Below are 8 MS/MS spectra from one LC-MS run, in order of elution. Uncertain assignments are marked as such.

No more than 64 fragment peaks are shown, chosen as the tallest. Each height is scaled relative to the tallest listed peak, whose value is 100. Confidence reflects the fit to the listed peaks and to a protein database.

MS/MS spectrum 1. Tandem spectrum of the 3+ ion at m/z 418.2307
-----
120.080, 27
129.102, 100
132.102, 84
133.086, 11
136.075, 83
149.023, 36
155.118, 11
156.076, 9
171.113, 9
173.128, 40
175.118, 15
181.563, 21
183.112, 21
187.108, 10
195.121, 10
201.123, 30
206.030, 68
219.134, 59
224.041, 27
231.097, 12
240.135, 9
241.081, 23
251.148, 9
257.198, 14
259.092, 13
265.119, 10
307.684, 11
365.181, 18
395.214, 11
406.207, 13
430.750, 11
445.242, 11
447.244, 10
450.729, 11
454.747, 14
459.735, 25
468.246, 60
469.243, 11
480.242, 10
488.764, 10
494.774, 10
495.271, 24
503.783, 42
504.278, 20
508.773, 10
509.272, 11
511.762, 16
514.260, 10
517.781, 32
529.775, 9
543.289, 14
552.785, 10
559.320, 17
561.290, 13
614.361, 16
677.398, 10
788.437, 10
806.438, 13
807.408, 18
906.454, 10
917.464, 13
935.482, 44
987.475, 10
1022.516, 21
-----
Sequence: KKKYEEEVSL, 95%
Mods: none; Theoretical neutral mass: 1251.6711 Da; Observed mass: 1251.670 Da; Order taken from the database: K3-E5
Ion assignments: 132.102 (y(1)), 219.134 (y(2)), 447.244 (y(4)), 257.198 (b(2)), 129.102 (b(2)++), 677.398 (b(5)), 806.438 (b(6)), 935.482 (b(7)), 468.246 (b(7)++), 517.781 (b(8)++), 561.290 (b(9)++), 201.123 (y(2)-H2O), 788.437 (b(6)-H2O), 395.214 (b(6)-NH3++), 917.464 (b(7)-H2O), 459.735 (b(7)-NH3++), 508.773 (b(8)-H2O++), 509.272 (b(8)-NH3++), 552.785 (b(9)-NH3++), 187.108 (internal-VS), 231.097 (internal-EE-CO), 241.081 (internal-EE-H2O), 259.092 (internal-EE), 136.075 (Y immonium)

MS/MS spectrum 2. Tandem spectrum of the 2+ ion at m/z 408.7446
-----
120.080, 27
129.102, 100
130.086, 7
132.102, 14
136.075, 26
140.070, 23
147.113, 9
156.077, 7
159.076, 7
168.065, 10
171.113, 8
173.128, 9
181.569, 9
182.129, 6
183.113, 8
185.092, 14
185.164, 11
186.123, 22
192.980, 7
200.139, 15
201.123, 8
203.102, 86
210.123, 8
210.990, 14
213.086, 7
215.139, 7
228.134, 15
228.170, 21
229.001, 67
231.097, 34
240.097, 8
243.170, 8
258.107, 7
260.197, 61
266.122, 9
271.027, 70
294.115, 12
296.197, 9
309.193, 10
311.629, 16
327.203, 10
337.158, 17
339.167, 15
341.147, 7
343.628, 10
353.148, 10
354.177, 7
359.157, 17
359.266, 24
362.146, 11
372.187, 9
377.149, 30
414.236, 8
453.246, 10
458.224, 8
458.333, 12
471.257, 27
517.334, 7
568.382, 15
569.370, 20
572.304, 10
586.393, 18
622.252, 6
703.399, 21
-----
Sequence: TEQVVKL, 95%
Mods: none; Theoretical neutral mass: 815.4753 Da; Observed mass: 815.475 Da; Order taken from the database: T1-E2
Ion assignments: 132.102 (y(1)), 260.197 (y(2)), 359.266 (y(3)), 458.333 (y(4)), 586.393 (y(5)), 231.097 (b(2)), 359.157 (b(3)), 458.224 (b(4)), 243.170 (y(2)-NH3), 569.370 (y(5)-NH3), 213.086 (b(2)-H2O), 341.147 (b(3)-H2O), 203.102 (a(2)), 327.203 (internal-QVV)

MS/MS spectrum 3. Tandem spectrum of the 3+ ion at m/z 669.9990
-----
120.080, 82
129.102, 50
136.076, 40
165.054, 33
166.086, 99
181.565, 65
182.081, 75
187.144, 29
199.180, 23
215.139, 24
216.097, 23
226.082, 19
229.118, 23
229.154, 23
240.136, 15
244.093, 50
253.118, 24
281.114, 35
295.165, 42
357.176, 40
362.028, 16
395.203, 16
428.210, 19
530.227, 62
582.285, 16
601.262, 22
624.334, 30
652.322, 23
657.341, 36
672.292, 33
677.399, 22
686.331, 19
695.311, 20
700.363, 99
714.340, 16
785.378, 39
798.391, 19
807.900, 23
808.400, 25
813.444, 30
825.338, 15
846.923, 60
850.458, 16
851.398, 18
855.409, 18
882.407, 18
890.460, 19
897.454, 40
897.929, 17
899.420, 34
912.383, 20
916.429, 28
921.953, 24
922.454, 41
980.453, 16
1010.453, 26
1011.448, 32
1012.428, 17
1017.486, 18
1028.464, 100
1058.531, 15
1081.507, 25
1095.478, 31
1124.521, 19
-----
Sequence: KQATVGDINTERPGM[+15.9949]LDF, 95%
Mods: oxidation on M15; Theoretical neutral mass: 2006.9731 Da; Source protein: Acyl-CoA-binding protein (DBI, P07108); Observed mass: 2006.975 Da; Order taken from the database: K1-D7, P13-M15
Ion assignments: 166.086 (y(1)), 281.114 (y(2)), 695.311 (y(6)), 851.398 (y(7)), 980.453 (y(8)), 1081.507 (y(9)), 700.363 (b(7)), 813.444 (b(8)), 657.341 (b(12)++), 807.900 (b(15)++), 921.953 (b(17)++), 240.136 (b(2)-NH3), 120.080 (b(2)-H2O++), 530.227 (internal-PGM[+15.9949]LD), 808.400 (b(15)++ 13C), 922.454 (b(17)++ 13C)

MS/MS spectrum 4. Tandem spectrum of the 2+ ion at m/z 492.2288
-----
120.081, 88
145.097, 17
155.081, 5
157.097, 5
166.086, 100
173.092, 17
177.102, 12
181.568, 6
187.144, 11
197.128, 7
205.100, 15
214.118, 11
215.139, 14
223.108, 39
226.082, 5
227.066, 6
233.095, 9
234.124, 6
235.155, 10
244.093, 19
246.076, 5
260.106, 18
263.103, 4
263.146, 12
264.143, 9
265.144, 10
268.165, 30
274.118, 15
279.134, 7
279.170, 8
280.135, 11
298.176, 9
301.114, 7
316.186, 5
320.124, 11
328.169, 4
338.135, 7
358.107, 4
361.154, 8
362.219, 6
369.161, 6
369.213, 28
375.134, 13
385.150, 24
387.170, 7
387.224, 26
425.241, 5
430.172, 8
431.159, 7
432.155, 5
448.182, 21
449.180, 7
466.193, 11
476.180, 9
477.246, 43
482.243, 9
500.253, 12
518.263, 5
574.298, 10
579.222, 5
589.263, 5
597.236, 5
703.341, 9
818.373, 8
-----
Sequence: ATITMQDGF, 98%
Mods: none; Theoretical neutral mass: 982.4430 Da; Source protein: Myelin and lymphocyte protein (MAL, P21145); Observed mass: 982.443 Da; Order taken from the database: A1-T2, I3-T4
Ion assignments: 166.086 (y(1)), 223.108 (y(2)), 338.135 (y(3)), 466.193 (y(4)), 597.236 (y(5)), 173.092 (b(2)), 387.224 (b(4)), 518.263 (b(5)), 818.373 (b(8)), 320.124 (y(3)-H2O), 448.182 (y(4)-H2O), 579.222 (y(5)-H2O), 155.081 (b(2)-H2O), 268.165 (b(3)-H2O), 369.213 (b(4)-H2O), 500.253 (b(5)-H2O), 145.097 (a(2)), 187.144 (internal-TI-CO), 197.128 (internal-TI-H2O), 205.100 (internal-TM-CO), 215.139 (internal-TI), 233.095 (internal-TM), 244.093 (internal-QD), 260.106 (internal-MQ), 298.176 (internal-TIT-H2O), 301.114 (internal-QDG), 316.186 (internal-TIT), 361.154 (internal-TMQ), 375.134 (internal-MQD), 432.155 (internal-MQDG), 476.180 (internal-TMQD), 120.081 (F immonium)

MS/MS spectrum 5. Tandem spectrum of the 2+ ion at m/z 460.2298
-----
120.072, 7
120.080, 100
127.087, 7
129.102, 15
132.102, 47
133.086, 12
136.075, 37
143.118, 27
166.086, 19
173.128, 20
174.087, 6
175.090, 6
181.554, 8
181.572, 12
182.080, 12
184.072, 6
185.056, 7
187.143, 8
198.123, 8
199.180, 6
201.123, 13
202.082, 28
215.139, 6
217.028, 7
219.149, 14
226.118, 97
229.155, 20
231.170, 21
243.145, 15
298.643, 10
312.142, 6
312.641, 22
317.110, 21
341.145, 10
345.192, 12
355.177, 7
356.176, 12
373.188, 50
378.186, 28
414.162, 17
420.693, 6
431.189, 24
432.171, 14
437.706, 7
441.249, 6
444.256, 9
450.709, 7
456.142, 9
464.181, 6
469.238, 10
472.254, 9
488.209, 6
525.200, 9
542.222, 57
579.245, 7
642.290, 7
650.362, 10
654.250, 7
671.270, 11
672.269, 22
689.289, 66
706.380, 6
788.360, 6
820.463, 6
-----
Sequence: NSDPQFVL, 90%
Mods: none; Theoretical neutral mass: 918.4447 Da; Source protein: Bleomycin hydrolase (BLMH, Q13867); Observed mass: 918.445 Da; Order taken from the database: N1-S2
Ion assignments: 132.102 (y(1)), 231.170 (y(2)), 202.082 (b(2)), 317.110 (b(3)), 414.162 (b(4)), 542.222 (b(5)), 689.289 (b(6)), 788.360 (b(7)), 184.072 (b(2)-H2O), 185.056 (b(2)-NH3), 525.200 (b(5)-NH3), 671.270 (b(6)-H2O), 672.269 (b(6)-NH3), 174.087 (a(2)), 341.145 (internal-DPQ), 373.188 (internal-PQF), 472.254 (internal-PQFV), 120.080 (F immonium)

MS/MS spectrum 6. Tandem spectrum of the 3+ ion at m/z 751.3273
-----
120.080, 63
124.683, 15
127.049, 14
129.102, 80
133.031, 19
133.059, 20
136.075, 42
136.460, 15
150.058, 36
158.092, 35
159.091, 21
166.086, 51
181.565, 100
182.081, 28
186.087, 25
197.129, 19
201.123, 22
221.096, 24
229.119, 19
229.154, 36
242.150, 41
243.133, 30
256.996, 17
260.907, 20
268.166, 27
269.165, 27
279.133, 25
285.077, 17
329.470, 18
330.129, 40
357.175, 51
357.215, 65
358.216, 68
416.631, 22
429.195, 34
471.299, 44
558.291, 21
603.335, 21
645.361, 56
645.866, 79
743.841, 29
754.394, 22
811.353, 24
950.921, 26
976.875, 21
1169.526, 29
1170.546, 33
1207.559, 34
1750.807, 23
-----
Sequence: not identified
Observed mass: 2250.960 Da

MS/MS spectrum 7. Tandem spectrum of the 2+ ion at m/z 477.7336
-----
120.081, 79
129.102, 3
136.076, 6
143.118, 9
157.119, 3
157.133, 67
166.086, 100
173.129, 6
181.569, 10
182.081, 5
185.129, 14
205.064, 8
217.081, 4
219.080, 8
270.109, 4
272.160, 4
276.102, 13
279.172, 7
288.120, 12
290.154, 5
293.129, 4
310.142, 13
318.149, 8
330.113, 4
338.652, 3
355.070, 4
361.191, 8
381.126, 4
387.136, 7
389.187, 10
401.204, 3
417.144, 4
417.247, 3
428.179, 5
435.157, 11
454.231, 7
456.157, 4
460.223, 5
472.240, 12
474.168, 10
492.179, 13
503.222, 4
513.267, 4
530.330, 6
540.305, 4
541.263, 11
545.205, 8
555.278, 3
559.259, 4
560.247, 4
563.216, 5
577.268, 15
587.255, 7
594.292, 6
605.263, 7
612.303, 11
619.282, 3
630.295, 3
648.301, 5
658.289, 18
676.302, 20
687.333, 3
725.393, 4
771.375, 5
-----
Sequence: ALSEAM[+15.9949]GLF, 98%
Mods: oxidation on M6; Theoretical neutral mass: 953.4528 Da; Observed mass: 953.453 Da; Order taken from the database: A1-L2
Ion assignments: 166.086 (y(1)), 279.172 (y(2)), 185.129 (b(2)), 272.160 (b(3)), 401.204 (b(4)), 472.240 (b(5)), 619.282 (b(6)), 676.302 (b(7)), 454.231 (b(5)-H2O), 555.278 (b(6)-CH4SO), 612.303 (b(7)-CH4SO), 658.289 (b(7)-H2O), 771.375 (b(8)-H2O), 157.133 (a(2)), 648.301 (a(7)), 205.064 (internal-M[+15.9949]G), 217.081 (internal-SE), 219.080 (internal-AM[+15.9949]), 270.109 (internal-SEA-H2O), 276.102 (internal-AM[+15.9949]G), 288.120 (internal-SEA), 318.149 (internal-M[+15.9949]GL), 389.187 (internal-AM[+15.9949]GL), 435.157 (internal-SEAM[+15.9949]), 120.081 (F immonium)

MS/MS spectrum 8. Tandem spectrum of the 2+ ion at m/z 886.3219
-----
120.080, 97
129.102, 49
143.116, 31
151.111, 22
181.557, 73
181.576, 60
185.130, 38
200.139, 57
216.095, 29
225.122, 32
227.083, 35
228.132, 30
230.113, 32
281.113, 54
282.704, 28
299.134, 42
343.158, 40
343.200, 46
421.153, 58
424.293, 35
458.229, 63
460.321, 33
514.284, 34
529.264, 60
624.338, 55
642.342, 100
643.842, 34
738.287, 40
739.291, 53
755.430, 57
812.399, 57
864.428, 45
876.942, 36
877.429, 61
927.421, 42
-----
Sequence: not identified
Observed mass: 1770.629 Da

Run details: The sample analysed here came from Homo sapiens. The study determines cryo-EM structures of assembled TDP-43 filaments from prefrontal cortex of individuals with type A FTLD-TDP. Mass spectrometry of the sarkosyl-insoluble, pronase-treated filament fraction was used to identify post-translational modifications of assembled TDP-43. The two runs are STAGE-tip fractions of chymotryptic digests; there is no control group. Proteins were proteolysed with chymotrypsin. MS2 spectra: HCD, acquired on Orbitrap Eclipse.